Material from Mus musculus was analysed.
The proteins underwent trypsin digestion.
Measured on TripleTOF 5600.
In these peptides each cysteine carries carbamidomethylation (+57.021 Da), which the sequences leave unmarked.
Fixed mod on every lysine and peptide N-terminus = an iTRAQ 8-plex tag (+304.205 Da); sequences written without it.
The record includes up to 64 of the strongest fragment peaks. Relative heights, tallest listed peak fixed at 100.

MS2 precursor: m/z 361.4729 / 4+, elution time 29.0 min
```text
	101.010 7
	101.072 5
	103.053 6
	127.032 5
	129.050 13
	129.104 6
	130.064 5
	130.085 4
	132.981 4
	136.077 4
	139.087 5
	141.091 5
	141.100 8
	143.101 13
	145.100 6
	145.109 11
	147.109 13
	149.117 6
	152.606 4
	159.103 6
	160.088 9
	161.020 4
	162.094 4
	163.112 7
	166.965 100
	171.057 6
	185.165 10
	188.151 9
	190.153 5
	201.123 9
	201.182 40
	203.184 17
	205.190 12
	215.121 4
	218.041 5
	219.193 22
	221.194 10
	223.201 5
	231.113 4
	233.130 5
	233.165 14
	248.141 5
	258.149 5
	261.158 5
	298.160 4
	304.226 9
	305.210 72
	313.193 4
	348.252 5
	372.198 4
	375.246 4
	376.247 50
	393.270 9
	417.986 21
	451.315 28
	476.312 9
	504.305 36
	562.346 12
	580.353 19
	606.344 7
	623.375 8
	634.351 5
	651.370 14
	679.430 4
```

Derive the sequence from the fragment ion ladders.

Precursor: m/z 361.4729; charge: 4+; neutral mass: 1441.862 Da.

y-ion ladder, read starting at the C-terminus, from H2O plus a proton (19.018):
y1 451.315: +432.297 = K(+304.21)
y2 580.353: +129.038 = E
y3 679.430: +99.077 = V
Subtracting the last y ion from MH+: 763.44 = a stretch of undetermined residues

b fragments, read from the N-terminus, starting with one proton (1.007):
b1 376.247: +375.240 = A with the terminal +304.21
b2 504.305: +128.058 = Q
b3 651.370: +147.065 = F

b 651.370 plus y 679.430 differs from the neutral mass plus two protons by 113.08 = L/I

The match is AQFLVEK (calculated mass 1441.875 Da). Caveat: nothing in these steps tells L from I.

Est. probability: 0.99
Ion assignments: whole tag (305.210), a(1) (348.252), b(1) (376.247), y(1) (451.315), a(2) (476.312), b(2) (504.305), y(2)-H2O (562.346), y(2) (580.353), a(3) (623.375), b(3)-NH3 (634.351), b(3) (651.370), y(3) (679.430)